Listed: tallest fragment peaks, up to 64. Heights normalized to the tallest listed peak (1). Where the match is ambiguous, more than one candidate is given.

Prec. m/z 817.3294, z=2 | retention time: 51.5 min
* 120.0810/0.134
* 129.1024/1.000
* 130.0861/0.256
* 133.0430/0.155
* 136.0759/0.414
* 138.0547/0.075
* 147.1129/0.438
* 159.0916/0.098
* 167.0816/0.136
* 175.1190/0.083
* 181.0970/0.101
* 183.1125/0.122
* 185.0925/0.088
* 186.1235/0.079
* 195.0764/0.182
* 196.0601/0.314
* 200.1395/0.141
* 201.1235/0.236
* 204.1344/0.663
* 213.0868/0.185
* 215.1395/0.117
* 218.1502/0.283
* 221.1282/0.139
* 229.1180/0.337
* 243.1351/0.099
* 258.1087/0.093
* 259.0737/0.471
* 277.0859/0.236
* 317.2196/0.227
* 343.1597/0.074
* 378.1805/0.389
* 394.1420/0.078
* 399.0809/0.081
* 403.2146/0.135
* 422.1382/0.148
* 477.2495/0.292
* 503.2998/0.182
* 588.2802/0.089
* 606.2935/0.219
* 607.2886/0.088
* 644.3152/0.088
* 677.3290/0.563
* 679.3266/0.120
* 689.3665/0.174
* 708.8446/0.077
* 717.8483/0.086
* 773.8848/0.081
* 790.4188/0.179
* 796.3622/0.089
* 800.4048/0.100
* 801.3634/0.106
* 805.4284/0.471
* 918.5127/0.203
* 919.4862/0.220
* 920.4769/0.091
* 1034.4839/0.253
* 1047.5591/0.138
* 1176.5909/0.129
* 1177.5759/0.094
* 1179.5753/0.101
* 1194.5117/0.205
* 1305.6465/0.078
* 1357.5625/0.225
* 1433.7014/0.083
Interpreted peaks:
y1	147.1129
y2	204.1344
y3	317.2196
y4	503.2998
y6	689.3665
y7	790.4188
y9	1034.4839
y10	1194.5117
y11	1357.5625
b2	277.0859
y1-H2O	129.1024
y1-NH3	130.0861
y2-H2O	186.1235
b2-CH4SO	213.0868
b2-H2O	259.0737
b3-H2O	422.1382
imm(C(cam))	133.0430
imm(Y)	136.0759
imm(W)	159.0916
Sequence: EM[+15.9949]YC[+57.0215]DETGEWIGK
Certainty: confident
Other candidates: -
PTMs: oxidation on M2 and carbamidomethylation on C4
Formula: C69H100N16O26S2
Calculated monoisotopic mass: 1632.6436 Da
Explained intensity: 44%
Bonds covered: 9 of 12
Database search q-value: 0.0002
Taxon: Dicentrarchus labrax
Stretches of unproven order: E1-M2, D5-E6, G8-E9

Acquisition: Sample origin: Dicentrarchus labrax. Sample details: material: blood serum. Peptides were generated by digestion with trypsin. Which instrument? Orbitrap Exploris 480.